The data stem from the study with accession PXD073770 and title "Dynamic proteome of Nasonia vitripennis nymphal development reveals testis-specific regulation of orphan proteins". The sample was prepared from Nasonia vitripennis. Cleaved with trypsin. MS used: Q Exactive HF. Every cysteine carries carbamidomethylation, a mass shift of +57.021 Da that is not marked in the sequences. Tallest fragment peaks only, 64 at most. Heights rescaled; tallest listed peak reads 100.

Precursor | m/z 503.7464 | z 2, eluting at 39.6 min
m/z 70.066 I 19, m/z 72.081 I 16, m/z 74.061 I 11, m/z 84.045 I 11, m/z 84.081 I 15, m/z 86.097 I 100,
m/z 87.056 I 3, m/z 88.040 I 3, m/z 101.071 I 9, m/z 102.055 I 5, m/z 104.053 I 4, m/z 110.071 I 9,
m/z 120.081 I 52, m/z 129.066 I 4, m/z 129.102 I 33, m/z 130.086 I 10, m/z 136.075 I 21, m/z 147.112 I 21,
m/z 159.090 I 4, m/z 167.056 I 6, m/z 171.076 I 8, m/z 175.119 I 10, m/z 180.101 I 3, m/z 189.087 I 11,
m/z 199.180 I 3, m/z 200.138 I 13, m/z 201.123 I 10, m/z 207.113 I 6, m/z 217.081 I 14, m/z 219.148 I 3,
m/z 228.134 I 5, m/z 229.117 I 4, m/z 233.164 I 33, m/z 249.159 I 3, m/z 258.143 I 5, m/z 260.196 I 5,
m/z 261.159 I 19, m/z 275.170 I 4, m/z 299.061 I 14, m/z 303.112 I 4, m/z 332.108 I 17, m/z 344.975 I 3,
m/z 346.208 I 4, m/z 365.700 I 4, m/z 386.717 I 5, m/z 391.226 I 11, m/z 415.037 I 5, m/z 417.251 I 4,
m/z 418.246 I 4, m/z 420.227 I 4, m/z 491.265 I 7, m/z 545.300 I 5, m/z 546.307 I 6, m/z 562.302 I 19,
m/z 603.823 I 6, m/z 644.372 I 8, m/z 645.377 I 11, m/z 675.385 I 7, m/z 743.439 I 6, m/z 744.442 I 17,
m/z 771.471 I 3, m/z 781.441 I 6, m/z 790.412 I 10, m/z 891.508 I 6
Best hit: TDDIAACLK
Confidence: near certain
Modifications: only the fixed ones; Calculated monoisotopic mass: 1005.4801 Da; Precursor error: -1.8 ppm; Share of listed intensity explained: 41%; Protein: Prostaglandin reductase 1 (A0A7M7PUE7); Precursor neutral mass: 1005.478 Da; Order not shown by the fragments: T1-D2
Fragment matches: 147.11 y1, 260.20 y2, 420.23 y3, 491.27 y4, 562.30 y5, 675.39 y6, 790.41 y7, 217.08 b2, 332.11 b3, 129.10 y1-18, 130.09 y1-17, 74.06 a1, 189.09 a2, 303.11 internal AAC, 84.08 immonium K-17, 86.10 immonium L/I, 88.04 immonium D